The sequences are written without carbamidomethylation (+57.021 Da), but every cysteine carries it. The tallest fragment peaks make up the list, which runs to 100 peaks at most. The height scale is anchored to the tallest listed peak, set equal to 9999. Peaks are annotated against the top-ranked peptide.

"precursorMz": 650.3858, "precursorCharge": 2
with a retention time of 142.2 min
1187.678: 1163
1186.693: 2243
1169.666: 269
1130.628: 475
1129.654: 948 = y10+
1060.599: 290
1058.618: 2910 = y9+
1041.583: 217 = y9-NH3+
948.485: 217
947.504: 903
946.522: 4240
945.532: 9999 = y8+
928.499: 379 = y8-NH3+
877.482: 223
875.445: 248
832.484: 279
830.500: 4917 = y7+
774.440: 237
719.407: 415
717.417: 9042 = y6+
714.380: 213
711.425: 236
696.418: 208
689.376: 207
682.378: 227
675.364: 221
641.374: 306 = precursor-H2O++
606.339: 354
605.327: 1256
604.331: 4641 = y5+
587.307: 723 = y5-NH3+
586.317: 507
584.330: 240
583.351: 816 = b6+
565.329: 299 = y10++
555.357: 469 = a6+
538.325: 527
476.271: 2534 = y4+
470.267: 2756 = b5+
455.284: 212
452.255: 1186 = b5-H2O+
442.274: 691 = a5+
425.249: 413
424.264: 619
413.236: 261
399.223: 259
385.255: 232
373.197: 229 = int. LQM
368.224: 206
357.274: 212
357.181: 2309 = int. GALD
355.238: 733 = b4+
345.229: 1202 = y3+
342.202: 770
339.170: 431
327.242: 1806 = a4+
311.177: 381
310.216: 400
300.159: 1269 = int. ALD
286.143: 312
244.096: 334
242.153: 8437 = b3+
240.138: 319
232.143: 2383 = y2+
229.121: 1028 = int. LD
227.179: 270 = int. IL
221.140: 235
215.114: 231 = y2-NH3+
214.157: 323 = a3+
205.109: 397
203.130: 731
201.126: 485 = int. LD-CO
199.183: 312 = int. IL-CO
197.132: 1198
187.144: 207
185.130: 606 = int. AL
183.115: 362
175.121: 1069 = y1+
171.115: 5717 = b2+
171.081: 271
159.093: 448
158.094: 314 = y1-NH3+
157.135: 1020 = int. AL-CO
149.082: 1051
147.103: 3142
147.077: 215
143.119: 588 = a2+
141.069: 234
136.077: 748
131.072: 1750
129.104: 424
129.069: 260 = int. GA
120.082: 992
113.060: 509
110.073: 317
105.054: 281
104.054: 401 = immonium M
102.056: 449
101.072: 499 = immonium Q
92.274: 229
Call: LGALDILQMLGR (99%)
PTMs: none | Chemical formula: C57H102N16O16S | Monoisotopic mass: 1298.7380 Da | Precursor mass error: +14.6 ppm | Share of listed intensity explained: 68% | Cleavages seen: 10 of 11 | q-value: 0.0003 | Taxon: Homo sapiens | Observed mass: 1298.757 Da | Residues whose order the peaks leave open: L1-G2

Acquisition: Sample: Homo sapiens. Sample conditions: strain: HK-2; material: cells. Digestion protease: trypsin. MS instrument: Q Exactive | fragmentation: HCD.